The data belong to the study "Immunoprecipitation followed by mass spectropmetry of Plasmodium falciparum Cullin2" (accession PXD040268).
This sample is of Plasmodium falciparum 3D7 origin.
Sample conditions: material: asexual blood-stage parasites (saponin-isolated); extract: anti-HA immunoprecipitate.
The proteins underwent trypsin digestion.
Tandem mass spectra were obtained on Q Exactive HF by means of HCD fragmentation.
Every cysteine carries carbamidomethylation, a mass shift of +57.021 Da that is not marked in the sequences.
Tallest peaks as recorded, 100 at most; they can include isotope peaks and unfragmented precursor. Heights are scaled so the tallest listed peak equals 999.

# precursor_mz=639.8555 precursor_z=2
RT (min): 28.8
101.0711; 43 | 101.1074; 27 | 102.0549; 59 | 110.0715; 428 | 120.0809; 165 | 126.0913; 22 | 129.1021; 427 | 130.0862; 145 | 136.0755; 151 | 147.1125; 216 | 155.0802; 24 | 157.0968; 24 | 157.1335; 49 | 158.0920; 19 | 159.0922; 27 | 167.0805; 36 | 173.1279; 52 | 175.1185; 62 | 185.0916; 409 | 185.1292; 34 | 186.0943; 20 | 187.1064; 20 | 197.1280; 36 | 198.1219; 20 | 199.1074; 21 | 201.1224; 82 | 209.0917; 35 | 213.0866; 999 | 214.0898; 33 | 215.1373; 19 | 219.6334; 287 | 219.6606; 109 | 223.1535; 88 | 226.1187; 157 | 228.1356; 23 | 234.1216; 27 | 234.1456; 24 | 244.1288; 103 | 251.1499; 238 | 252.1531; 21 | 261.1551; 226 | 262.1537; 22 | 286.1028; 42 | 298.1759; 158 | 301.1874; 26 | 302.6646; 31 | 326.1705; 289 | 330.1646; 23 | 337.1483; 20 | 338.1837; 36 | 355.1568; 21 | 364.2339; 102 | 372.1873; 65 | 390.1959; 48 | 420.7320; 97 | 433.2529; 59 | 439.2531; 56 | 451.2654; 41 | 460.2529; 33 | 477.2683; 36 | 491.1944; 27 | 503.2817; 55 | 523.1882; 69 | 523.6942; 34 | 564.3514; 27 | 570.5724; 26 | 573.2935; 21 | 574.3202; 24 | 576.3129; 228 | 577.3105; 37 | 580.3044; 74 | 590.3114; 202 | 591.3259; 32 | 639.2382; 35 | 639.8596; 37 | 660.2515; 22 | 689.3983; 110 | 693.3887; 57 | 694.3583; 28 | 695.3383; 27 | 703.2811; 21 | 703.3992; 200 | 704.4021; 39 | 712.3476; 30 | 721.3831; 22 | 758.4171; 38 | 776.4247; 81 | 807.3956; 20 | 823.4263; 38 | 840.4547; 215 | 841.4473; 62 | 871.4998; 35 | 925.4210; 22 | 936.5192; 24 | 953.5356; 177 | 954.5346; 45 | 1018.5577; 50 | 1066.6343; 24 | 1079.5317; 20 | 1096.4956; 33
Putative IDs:
* [Delta:H(2)C(2)]-DAILHLSLENK (confidence 85%)
Theoretical neutral mass: 1277.6980 Da | Precursor error: -1.2 ppm | Backbone bonds with an ion: 9 of 10 | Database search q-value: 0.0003 | Protein: Phosphoethanolamine N-methyltransferase (PMT, Q8IDQ9) | Species: Plasmodium falciparum | Stretches of unproven order: D1-A2
Marked peaks: 101.11 is immonium K, 102.05 is immonium E, 110.07 is immonium H, 129.10 is y1-H2O, 130.09 is y1-NH3, 147.11 is y1, 157.13 is internal AI-CO, 173.13 is internal LS-CO, 185.09 is a2, 185.13 is internal AI, 186.09 is a2 isotope, 201.12 is internal LS, 213.09 is b2, 214.09 is b2 isotope, 223.15 is internal LH-CO, 244.13 is y2-NH3, 251.15 is internal LH, 252.15 is internal LH isotope, 261.16 is y2, 298.18 is a3, 326.17 is b3, 330.16 is internal SLE, 338.18 is internal HLS, 364.23 is internal ILH, 372.19 is y3-H2O, 390.20 is y3, 420.73 is y7²⁺, 439.25 is b4, 451.27 is internal LHLS, 477.27 is y8²⁺, 503.28 is y4, 573.29 is y5-NH3, 576.31 is b5, 590.31 is y5, 639.86 is precursor²⁺, 689.40 is b6, 703.40 is y6, 704.40 is y6 isotope, 758.42 is b7-H2O, 776.42 is b7, 823.43 is y7-NH3, 840.45 is y7, 871.50 is b8-H2O, 936.52 is y8-NH3, 953.54 is y8, 954.53 is y8 isotope, 1018.56 is b9, 1066.63 is y9